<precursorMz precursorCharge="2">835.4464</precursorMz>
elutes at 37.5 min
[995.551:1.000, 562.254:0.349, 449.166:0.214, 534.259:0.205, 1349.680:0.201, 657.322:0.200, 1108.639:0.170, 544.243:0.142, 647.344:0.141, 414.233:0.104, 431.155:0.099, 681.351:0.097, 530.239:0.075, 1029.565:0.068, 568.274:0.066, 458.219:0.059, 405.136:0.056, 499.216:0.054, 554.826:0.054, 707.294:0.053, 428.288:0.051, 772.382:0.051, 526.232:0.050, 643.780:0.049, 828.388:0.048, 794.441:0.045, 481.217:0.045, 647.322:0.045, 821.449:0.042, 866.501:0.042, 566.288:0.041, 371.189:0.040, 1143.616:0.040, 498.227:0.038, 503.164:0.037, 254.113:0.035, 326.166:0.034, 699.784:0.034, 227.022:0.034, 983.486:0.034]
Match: SMTEIIPGLQGDLPAK
Confidence in the match: very likely
Competing matches: none found
Modifications: none; Elemental formula: C73H124N18O24S; Calculated monoisotopic mass: 1668.8757 Da; Backbone bonds with an ion: 5 of 15; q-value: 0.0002; Measured neutral mass: 1668.878 Da; Residues whose order the peaks leave open: S1-E4, G8-D12, L13-K16
Annotation:
- 428.288: y4
- 431.155: b4-H2O
- 449.166: b4
- 534.259: a5
- 544.243: b5-H2O
- 554.826: y11^2
- 562.254: b5
- 568.274: internal PGLQGD
- 657.322: b6-H2O
- 772.382: b7
- 995.551: y10
- 1108.639: y11

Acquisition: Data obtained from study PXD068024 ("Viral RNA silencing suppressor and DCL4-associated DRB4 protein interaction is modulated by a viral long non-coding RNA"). The sample was prepared from Nicotiana benthamiana. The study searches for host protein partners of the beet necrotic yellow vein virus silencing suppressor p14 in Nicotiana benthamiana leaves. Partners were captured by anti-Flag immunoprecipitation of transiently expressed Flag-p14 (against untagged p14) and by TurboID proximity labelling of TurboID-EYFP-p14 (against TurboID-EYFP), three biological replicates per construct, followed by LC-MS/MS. The sample: material: leaf; treatment: TurboID-EYFP-p14 (bait); extract: streptavidin enrichment of biotinylated proteins; dose: 200 µM biotin; time: 40 h post-infiltration plus 6 h biotin; method: timsTOF Pro 2, DDA. Proteolysis: trypsin.